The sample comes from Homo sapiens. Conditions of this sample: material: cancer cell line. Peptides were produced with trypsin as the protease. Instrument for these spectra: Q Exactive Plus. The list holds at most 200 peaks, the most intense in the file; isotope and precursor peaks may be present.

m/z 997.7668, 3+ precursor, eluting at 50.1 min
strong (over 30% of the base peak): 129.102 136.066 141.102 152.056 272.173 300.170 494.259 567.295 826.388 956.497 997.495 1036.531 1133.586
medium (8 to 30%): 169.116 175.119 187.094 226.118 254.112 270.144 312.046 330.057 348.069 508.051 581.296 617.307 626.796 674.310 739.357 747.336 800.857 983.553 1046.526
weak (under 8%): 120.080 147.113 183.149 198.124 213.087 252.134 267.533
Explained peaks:
y1+ +K	147.11
y4+ +PSY	494.26
y5+ +S	581.30
y7+ +GT	739.36
y8+ +S	826.39
y10+ +PL	1036.53
y11+ +P	1133.59
y11++	567.30
b2+ +LW	300.17
y1-H2O+	129.10
b5-H2O+	617.31
a2+	272.17
Suggested sequence: LWYTAAHHTS(ph)LDQSS(ph)PPLSGTSPSYK, probability 15% / LWYT(ph)AAHHTSLDQSS(ph)PPLSGTSPSYK, probability 15% / LWYTAAHHTSLDQS(ph)S(ph)PPLSGTSPSYK, probability 15% / LWYTAAHHT(ph)SLDQSS(ph)PPLSGTSPSYK, probability 10%
Too few site-determining ions to place the modification firmly.
Precursor neutral mass: 2990.279 Da